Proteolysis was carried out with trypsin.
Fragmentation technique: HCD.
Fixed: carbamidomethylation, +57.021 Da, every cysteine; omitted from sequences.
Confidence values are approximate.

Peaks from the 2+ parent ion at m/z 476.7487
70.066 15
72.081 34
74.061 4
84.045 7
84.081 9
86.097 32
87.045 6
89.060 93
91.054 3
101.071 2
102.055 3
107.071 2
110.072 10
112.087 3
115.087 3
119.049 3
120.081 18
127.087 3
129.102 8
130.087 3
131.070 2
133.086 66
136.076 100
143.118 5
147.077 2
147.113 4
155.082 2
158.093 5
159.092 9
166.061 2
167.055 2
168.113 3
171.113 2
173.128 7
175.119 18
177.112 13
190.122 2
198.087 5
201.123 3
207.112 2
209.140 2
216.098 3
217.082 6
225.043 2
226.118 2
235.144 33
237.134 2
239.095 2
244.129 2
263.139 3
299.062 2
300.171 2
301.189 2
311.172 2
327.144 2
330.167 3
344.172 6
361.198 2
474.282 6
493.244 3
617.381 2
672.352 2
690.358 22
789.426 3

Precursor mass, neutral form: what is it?
(m/z − 1.00728) × 2 = 951.483 Da.

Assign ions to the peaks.
y1 at 175.119, y2 at 361.198, y3 at 474.282, y5 at 690.358, y6 at 789.426, b2 at 263.139, y1-NH3 at 158.093, y2-NH3 at 344.172, y5-H2O at 672.352, a2 at 235.144, int(SE) at 217.082, int(LW) at 300.171, int(SEL) at 330.167, imm(V) at 72.081, imm(E-H2O) at 84.045, imm(L/I) at 86.097, imm(E) at 102.055, imm(R-NH3) at 112.087, imm(Y) at 136.076, imm(W) at 159.092

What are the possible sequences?
1. YVSELWR [99%]

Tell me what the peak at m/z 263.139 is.
Ion: b2. m/z: 263.139. Corresponds to the first 2 residues (YV), charge 1+.

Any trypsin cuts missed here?
No missed sites.

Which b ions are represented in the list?
b2.

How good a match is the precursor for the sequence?
Theoretical m/z 476.7480; mass error +1.5 ppm.